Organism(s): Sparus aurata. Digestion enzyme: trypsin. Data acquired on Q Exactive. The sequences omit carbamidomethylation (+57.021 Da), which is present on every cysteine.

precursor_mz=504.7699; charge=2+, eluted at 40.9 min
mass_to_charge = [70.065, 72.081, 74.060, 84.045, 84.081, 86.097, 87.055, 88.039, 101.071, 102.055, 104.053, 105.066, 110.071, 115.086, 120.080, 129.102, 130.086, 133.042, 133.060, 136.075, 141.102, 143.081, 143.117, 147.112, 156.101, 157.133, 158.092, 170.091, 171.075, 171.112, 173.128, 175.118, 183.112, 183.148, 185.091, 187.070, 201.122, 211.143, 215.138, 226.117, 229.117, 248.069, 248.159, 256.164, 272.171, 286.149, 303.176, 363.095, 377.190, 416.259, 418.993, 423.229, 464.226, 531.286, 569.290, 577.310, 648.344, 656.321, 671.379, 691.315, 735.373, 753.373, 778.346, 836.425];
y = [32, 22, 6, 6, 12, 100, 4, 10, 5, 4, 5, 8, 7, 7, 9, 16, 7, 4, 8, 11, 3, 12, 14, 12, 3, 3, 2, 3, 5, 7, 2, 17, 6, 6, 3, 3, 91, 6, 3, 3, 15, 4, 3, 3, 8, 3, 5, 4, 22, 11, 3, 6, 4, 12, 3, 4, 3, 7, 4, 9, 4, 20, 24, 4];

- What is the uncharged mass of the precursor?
  (m/z − 1.00728) × 2 = 1007.525 Da.

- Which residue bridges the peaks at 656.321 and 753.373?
  Subtraction gives 97.052, which matches the residue mass of proline (P) (97.053).

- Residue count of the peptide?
  Residue count: 10.

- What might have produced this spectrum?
  AALPSSSFTK
Estimated confidence: 0.99

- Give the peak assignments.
  - y1 +K, 147.112
- y2 +T, 248.159
- y5 +SSF, 569.290
- y6 +S, 656.321
- y7 +P, 753.373
- y7++, 377.190
- b2 +AA, 143.081
- b3 +L, 256.164
- y1-H2O, 129.102
- y1-NH3, 130.086
- a2, 115.086
- imm(P), 70.065
- imm(T), 74.060
- imm(K-NH3), 84.081
- imm(L/I), 86.097
- imm(F), 120.080
Another precursor seems to contribute: DLSCDLQR (2+), giving y1 175.118, b2 229.117, y2 303.176, y3 416.259, y4 531.286, y5 691.315, y6 778.346